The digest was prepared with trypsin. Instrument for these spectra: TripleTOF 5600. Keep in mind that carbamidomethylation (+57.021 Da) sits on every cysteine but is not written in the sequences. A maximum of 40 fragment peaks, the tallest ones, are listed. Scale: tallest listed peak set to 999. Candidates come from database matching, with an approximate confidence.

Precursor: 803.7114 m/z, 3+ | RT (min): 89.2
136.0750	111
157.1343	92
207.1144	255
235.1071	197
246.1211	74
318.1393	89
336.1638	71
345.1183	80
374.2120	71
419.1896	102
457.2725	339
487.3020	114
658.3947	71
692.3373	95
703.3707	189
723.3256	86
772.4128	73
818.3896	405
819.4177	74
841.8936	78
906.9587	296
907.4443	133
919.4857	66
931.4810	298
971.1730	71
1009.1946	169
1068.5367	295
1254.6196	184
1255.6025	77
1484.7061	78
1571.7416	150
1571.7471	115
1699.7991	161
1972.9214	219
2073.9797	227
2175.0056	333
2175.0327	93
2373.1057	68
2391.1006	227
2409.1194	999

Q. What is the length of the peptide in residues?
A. Residues: 21.

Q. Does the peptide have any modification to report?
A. No modifications to list.

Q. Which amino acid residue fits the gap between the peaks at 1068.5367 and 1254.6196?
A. Taking the difference yields 186.0829, in agreement with tryptophan (W), residue mass 186.0793.

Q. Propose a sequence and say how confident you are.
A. AYTTCLQSTEWHIDSELAAGR
Match probability: 0.99

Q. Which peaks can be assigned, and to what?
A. 136.0750 -> imm Y; 207.1144 -> a2; 235.1071 -> b2; 318.1393 -> b3-H2O; 374.2120 -> y4; 419.1896 -> b4-H2O; 487.3020 -> y5; 692.3373 -> y12++; 703.3707 -> y7; 818.3896 -> y8; 841.8936 -> y15-NH3++; 906.9587 -> y16++; 931.4810 -> y9; 1068.5367 -> y10; 1254.6196 -> y11; 1484.7061 -> y13; 1571.7471 -> y14; 1699.7991 -> y15; 1972.9214 -> y17; 2073.9797 -> y18; 2175.0056 -> y19; 2409.1194 -> p

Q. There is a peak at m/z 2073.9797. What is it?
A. The peak at m/z 2073.9797 comes from y18, that is, the last 18 residues (TCLQSTEWHIDSELAAGR), charge 1+.

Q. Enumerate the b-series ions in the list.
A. b2.

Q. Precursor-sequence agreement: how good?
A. Computed m/z 803.7095, giving +2.4 ppm error.

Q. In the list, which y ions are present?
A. y4, y5, y7, y8, y9, y10, y11, y12, y13, y14, y15, y16, y17, y18 and y19.